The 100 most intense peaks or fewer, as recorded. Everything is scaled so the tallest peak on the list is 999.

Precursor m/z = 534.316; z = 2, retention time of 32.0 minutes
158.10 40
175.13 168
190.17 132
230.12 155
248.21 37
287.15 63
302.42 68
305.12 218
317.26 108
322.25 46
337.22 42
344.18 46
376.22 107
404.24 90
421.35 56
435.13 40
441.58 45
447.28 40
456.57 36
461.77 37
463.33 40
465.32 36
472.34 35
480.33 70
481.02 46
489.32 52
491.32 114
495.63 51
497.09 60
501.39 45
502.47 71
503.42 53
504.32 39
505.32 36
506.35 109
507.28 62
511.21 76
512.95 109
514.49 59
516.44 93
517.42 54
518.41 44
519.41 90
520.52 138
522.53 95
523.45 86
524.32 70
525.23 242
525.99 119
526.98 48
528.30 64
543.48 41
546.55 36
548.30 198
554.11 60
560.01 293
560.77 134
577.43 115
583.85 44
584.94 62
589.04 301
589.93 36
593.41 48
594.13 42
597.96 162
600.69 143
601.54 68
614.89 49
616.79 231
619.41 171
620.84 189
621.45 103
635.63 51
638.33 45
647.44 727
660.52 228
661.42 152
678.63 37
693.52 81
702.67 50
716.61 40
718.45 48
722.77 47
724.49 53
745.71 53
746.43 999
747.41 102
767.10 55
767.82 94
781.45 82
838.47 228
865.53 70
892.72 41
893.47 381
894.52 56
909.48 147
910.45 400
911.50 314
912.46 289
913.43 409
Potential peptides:
#1 [TMT6plex]-GGFGVVFR (99%)
Calculated mass: 1066.6127 Da
Share of listed intensity explained: 35%
Backbone bonds with an ion: 7 of 7
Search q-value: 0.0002
Fragment ions: 175.13 y1, 322.25 y2, 421.35 y3, 577.43 y5, 724.49 y6, 781.45 y7, 287.15 b1, 344.18 b2, 491.32 b3, 548.30 b4, 647.44 b5, 746.43 b6, 893.47 b7, 158.10 y1-NH3, 305.12 y2-NH3, 404.24 y3-NH3, 463.33 a3, 619.41 a5, 865.53 a7, 525.23 precursor-H2O++, 747.41 b6 M+1, 894.52 b7 M+1

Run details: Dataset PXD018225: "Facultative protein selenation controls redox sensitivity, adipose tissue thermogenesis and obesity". Sample organism: Mus musculus. The peptides result from digestion with trypsin. Mass spectrometer: LTQ Orbitrap Velos. Fragmentation method: CID. Fragment tolerance: 0.5 m/z.